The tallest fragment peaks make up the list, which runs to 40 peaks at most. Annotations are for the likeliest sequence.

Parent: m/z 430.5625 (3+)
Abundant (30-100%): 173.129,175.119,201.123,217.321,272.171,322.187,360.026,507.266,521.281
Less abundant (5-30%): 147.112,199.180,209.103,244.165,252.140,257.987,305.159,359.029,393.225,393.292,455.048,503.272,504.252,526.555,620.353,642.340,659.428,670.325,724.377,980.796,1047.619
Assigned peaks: 175.119 y1 +R, 393.225 y3 +AF, 521.281 y4 +Q, 620.353 y5 +V, 209.103 b2 +HA, 322.187 b3 +L, 507.266 b5 +GQ, 670.325 b6 +Y, 305.159 y2-NH3, 503.272 y4-H2O, 504.252 y4-NH3
Best hit: HALGQYVQAFR [firm, 99%]
Modified residues: none | Molecular formula: C59H88N18O15 | Calculated monoisotopic mass: 1288.6677 Da | Error: -1.5 ppm | Intensity explained: 38% | Cleavages seen: 7 of 10 | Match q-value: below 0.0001 | Protein's organism: Homo sapiens

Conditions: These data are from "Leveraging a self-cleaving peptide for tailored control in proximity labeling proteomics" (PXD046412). In terms of species, the sample is from Homo sapiens. Sample conditions: material: cells; extract: streptavidin pull-down of biotinylated proteins. Enzyme used for proteolysis: trypsin. Analysis was carried out on Q Exactive HF. Multiply charged fragments may be listed at their singly charged m/z, since the data were charge-deconvoluted.